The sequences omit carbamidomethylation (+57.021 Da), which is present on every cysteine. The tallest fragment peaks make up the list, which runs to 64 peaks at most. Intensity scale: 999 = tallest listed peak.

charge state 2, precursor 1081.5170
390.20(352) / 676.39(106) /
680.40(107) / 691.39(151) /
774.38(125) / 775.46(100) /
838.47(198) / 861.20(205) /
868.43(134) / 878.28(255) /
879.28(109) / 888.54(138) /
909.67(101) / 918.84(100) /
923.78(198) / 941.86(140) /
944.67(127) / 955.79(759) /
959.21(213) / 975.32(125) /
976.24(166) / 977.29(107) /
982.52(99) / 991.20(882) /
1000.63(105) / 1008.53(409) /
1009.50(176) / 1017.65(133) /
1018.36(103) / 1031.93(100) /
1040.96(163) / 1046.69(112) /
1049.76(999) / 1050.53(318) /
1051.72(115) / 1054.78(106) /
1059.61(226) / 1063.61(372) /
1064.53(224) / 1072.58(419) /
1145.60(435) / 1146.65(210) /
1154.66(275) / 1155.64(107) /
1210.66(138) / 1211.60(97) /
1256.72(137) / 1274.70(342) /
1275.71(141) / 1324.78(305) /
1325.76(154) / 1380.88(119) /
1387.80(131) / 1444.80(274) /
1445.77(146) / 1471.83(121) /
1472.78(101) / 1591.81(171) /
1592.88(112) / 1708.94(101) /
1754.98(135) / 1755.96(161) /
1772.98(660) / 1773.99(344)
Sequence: VLNDEFGIEHGIM[Oxidation]TTVHAY
Confidence: near certain, 99%
Mods: oxidation on M13; Chemical formula: C96H144N24O31S; Monoisotopic mass: 2161.0150 Da; Error: +2.1 ppm; Share of listed intensity explained: 60%; Cleavages seen: 12 of 18; Source protein: Glyceraldehyde-3-phosphate dehydrogenase (H641_06730, U1EWK7); Cleavage: one end was not made by the enzyme
Fragment ions: 390.20: y3 | 691.39: y6 | 775.46: b7 | 838.47: y7 | 861.20: y15++ | 888.54: b8 | 909.67: y16-H2O++ | 955.79: b17++ | 991.20: b18++ | 1000.63: b9-NH3 | 1008.53: y9 | 1009.50: y9 13C | 1017.65: b9 | 1072.58: precursor-H2O++ | 1145.60: y10 | 1146.65: y10 13C | 1154.66: b10 | 1155.64: b10 13C | 1274.70: y11 | 1275.71: y11 13C | 1324.78: b12 | 1325.76: b12 13C | 1387.80: y12 | 1444.80: y13 | 1445.77: y13 13C | 1471.83: b13 | 1472.78: b13 13C | 1591.81: y14 | 1592.88: y14 13C | 1754.98: b16-H2O | 1755.96: b16-NH3 | 1772.98: b16 | 1773.99: b16 13C

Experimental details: The material is from Cutibacterium granulosum DSM 20700. Digestion protease: trypsin. Instrument and fragmentation method: Orbitrap Fusion Lumos, CID. Fragment masses are of low resolution, good to about 0.5 m/z.